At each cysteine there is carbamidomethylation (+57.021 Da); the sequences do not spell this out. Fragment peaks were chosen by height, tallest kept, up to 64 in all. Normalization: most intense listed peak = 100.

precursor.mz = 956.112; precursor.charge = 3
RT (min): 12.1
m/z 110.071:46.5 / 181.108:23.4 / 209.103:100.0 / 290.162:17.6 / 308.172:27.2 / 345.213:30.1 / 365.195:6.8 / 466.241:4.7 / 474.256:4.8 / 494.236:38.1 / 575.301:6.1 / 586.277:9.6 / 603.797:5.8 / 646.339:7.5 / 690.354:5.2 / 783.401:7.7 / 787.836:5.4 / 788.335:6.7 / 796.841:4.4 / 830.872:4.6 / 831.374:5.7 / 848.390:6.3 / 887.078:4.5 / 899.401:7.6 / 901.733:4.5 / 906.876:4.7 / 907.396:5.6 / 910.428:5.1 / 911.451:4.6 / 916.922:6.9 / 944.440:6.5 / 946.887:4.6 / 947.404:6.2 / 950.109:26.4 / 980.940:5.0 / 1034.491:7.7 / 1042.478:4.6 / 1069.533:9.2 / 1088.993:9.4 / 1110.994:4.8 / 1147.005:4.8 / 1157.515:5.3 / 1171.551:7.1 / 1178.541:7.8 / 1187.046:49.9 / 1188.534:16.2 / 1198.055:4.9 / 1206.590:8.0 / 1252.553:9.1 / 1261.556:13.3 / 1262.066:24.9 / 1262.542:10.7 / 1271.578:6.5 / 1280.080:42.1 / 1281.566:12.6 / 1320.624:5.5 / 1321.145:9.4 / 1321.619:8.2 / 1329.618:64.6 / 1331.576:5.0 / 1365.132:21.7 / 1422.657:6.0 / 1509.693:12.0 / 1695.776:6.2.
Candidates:
- HAVGEPVSEQHWSSEHSAQHATEPTK (99%)
PTMs: none; Explained intensity: 85%; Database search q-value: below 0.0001; Protein: Microtubule-associated protein (Map4, A0A0G2JFH2); Organism: Mus musculus; Order not shown by the fragments: P6-V7, S8-E9, S14-E15, S17-A18, P24-K26
Interpreted peaks:
| m/z | ion |
|---|---|
| 110.071 | H immonium |
| 181.108 | a2 |
| 209.103 | b2 |
| 290.162 | b3-H2O |
| 308.172 | b3 |
| 345.213 | y3 |
| 365.195 | b4 |
| 466.241 | a5 |
| 474.256 | y4 |
| 494.236 | b5 |
| 575.301 | y5 |
| 586.277 | b11++ |
| 603.797 | y11++ |
| 646.339 | y6 |
| 690.354 | b7 |
| 783.401 | y7 |
| 830.872 | b15++ |
| 831.374 | b15++ M+1 |
| 848.390 | y15++ |
| 899.401 | b16++ |
| 910.428 | y25+++ |
| 911.451 | y8 |
| 916.922 | y16++ |
| 950.109 | p-H2O+++ |
| 980.940 | y17++ |
| 1034.491 | b10 |
| 1069.533 | y10 |
| 1088.993 | y19++ |
| 1110.994 | b20++ |
| 1171.551 | b11 |
| 1178.541 | y21-NH3++ |
| 1187.046 | y21++ |
| 1188.534 | b22-NH3++ |
| 1206.590 | y11 |
| 1252.553 | b23-H2O++ |
| 1261.556 | b23++ |
| 1262.066 | b23++ M+1 |
| 1280.080 | y23++ |
| 1329.618 | y24++ |
| 1365.132 | y25++ |
| 1422.657 | y13 |
| 1509.693 | y14 |
| 1695.776 | y15 |

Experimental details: The sample was sourced from Mus musculus. Sample conditions: material: primary myoblasts; genotype: floxed control (Tnf flox); time: 2 days differentiation; extract: nuclear protein fraction. Protein cleavage by trypsin. Acquired on Orbitrap Exploris 480 with HCD.